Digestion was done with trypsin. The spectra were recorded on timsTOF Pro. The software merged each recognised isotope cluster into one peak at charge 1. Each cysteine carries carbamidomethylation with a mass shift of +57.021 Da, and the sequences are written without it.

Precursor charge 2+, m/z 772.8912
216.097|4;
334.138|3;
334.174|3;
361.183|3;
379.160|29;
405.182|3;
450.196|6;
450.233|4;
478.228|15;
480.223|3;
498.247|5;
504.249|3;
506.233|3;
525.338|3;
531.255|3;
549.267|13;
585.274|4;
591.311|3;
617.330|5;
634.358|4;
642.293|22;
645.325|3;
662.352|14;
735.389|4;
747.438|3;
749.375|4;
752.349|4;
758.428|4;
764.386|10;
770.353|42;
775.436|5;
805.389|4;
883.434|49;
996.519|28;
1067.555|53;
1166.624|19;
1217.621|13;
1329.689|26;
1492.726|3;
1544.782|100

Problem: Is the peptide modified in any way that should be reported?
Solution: No, none to report.

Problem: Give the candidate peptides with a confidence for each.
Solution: SQYVALLQGSHADR - 99%

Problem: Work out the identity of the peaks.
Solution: b2 at 216.10; int. YVA at 334.17; y3 at 361.18; b3 at 379.16; a4 at 450.23; b4 at 478.23; y4 at 498.25; b5-H2O at 531.26; b5 at 549.27; y5 at 585.27; a6 at 634.36; y6 at 642.29; b6-NH3 at 645.33; b6 at 662.35; a7 at 747.44; y7-H2O at 752.35; prec-NH3^2+ at 764.39; y7 at 770.35; b7 at 775.44; y8 at 883.43; y9 at 996.52; y10 at 1067.56; y11 at 1166.62; y12 at 1329.69; prec at 1544.78

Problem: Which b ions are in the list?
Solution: b2, b3, b4, b5, b6 and b7.